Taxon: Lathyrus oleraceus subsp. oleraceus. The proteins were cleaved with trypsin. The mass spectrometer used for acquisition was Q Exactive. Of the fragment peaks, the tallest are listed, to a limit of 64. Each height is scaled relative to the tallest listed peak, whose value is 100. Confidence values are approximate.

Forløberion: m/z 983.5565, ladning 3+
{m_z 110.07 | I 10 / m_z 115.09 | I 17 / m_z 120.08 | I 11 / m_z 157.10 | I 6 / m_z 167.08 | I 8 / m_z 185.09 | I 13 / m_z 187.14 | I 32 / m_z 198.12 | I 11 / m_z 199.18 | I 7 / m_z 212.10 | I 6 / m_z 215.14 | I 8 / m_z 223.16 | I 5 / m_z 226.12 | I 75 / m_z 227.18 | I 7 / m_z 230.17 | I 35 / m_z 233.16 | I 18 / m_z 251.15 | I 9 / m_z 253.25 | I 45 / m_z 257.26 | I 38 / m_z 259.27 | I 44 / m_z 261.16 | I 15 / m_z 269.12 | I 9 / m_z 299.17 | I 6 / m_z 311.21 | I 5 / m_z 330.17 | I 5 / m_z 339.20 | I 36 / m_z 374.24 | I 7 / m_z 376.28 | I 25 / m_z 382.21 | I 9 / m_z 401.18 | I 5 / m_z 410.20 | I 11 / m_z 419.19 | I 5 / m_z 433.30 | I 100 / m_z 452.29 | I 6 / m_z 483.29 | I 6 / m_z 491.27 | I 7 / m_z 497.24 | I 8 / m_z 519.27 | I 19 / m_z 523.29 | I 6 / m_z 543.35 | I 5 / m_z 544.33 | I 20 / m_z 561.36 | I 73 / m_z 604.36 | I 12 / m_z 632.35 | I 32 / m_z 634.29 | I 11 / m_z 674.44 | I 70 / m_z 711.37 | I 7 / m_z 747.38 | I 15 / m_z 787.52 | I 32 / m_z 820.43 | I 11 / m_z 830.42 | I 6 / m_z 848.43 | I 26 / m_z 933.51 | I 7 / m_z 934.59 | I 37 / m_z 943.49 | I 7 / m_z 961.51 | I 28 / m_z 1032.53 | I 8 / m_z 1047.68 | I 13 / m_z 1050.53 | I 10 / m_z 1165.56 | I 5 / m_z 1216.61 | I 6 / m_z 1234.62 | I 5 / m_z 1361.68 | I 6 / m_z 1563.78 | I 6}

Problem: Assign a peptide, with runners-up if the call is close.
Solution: TIDPNGLHLPSFSPSPQLIFIIQGK[+229.1629]
Posterior probability: 99%

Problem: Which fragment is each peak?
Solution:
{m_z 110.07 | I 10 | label imm(H) / m_z 115.09 | I 17 | label none / m_z 120.08 | I 11 | label imm(F) / m_z 157.10 | I 6 | label int PS-CO / m_z 167.08 | I 8 | label int PS-H2O / m_z 185.09 | I 13 | label int PS / m_z 187.14 | I 32 | label a2 / m_z 198.12 | I 11 | label int PQ-CO / m_z 199.18 | I 7 | label int LI-CO / m_z 212.10 | I 6 | label int PN / m_z 215.14 | I 8 | label b2 / m_z 223.16 | I 5 | label int LH-CO / m_z 226.12 | I 75 | label int PQ / m_z 227.18 | I 7 | label int LI / m_z 230.17 | I 35 | label tag ion / m_z 233.16 | I 18 | label int IF-CO / m_z 251.15 | I 9 | label int LH / m_z 253.25 | I 45 | label none / m_z 257.26 | I 38 | label none / m_z 259.27 | I 44 | label none / m_z 261.16 | I 15 | label int IF / m_z 269.12 | I 9 | label int PNG / m_z 299.17 | I 6 | label int IQG / m_z 311.21 | I 5 | label none / m_z 330.17 | I 5 | label b3 / m_z 339.20 | I 36 | label int PQL / m_z 374.24 | I 7 | label int LIF / m_z 376.28 | I 25 | label y1 / m_z 382.21 | I 9 | label int PNGL / m_z 401.18 | I 5 | label none / m_z 410.20 | I 11 | label int PSPQ / m_z 419.19 | I 5 | label int PSFS / m_z 433.30 | I 100 | label y2 / m_z 452.29 | I 6 | label int PQLI / m_z 483.29 | I 6 | label none / m_z 491.27 | I 7 | label none / m_z 497.24 | I 8 | label none / m_z 519.27 | I 19 | label int PNGLH / m_z 523.29 | I 6 | label int PSPQL / m_z 543.35 | I 5 | label y3-H2O / m_z 544.33 | I 20 | label y3-NH3 / m_z 561.36 | I 73 | label y3 / m_z 604.36 | I 12 | label none / m_z 632.35 | I 32 | label int PNGLHL / m_z 634.29 | I 11 | label none / m_z 674.44 | I 70 | label y4 / m_z 711.37 | I 7 | label b7 / m_z 747.38 | I 15 | label none / m_z 787.52 | I 32 | label y5 / m_z 820.43 | I 11 | label a8 / m_z 830.42 | I 6 | label b8-H2O / m_z 848.43 | I 26 | label b8 / m_z 933.51 | I 7 | label a9 / m_z 934.59 | I 37 | label y6 / m_z 943.49 | I 7 | label b9-H2O / m_z 961.51 | I 28 | label b9 / m_z 1032.53 | I 8 | label none / m_z 1047.68 | I 13 | label y7 / m_z 1050.53 | I 10 | label none / m_z 1165.56 | I 5 | label none / m_z 1216.61 | I 6 | label none / m_z 1234.62 | I 5 | label none / m_z 1361.68 | I 6 | label b13-H2O / m_z 1563.78 | I 6 | label b15}

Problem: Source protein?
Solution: Legumin J (LEGJ, P05692, Pisum sativum), residues 75 to 99 (shared; other genes: 3).

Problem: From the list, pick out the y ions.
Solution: y1, y2, y3, y4, y5, y6 and y7.